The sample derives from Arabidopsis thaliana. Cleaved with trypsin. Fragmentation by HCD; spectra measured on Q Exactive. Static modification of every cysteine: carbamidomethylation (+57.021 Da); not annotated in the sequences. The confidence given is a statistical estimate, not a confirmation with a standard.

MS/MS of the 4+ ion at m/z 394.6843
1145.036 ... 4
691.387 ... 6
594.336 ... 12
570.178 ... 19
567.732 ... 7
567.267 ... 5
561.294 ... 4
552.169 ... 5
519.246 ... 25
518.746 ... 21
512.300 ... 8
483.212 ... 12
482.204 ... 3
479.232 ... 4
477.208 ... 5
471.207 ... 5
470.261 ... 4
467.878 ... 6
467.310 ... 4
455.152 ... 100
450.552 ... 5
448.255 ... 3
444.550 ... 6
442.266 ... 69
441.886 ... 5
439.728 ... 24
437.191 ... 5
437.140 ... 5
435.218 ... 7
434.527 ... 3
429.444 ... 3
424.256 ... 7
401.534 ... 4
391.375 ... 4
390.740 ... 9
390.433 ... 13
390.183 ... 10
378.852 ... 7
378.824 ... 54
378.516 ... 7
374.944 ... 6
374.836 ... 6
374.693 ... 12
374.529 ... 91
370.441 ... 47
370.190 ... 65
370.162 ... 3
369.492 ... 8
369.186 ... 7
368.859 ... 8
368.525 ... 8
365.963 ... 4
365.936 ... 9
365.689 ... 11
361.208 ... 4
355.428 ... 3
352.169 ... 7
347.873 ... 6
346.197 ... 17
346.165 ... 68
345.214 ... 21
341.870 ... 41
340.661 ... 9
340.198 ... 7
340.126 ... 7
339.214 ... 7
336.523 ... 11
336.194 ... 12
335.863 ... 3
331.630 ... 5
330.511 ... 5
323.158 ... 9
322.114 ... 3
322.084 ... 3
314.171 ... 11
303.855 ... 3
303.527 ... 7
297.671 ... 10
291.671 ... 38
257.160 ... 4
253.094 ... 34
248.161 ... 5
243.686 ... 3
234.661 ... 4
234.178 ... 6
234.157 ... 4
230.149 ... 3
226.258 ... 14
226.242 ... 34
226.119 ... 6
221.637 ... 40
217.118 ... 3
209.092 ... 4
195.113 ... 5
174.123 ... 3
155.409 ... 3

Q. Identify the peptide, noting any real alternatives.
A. HDSDDKLRS(+79.97)PPTK
Assignment confidence: secure

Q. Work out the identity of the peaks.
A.
int(PP) 195.113
y4²⁺ 221.637
y2-H2O 230.149
y2 248.161
b2 253.094
b3-H2O 322.114
b8³⁺ 323.158
b3 340.126
y3 345.214
p-H3PO4⁴⁺ 370.190
p-H3PO4⁴⁺ iso1 370.441
y9³⁺ 374.529
b9³⁺ 378.824
p-H2O⁴⁺ 390.183
p-NH3⁴⁺ 390.433
y7-H3PO4²⁺ 390.740
y4-H2O 424.256
b4-H2O 437.140
int(LRS(+79.97)) 437.191
y7²⁺ 439.728
y11³⁺ 441.886
y4 442.266
b4 455.152
b12³⁺ 477.208
y9-H3PO4²⁺ 512.300
b9-H3PO4²⁺ 518.746
b9-H3PO4²⁺ iso1 519.246
b5-H2O 552.169
y9²⁺ 561.294
b10-H3PO4²⁺ 567.267
b9²⁺ 567.732
b5 570.178

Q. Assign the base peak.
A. m/z 455.152 is due to b4, that is, the first 4 residues (HDSD), charge 1+.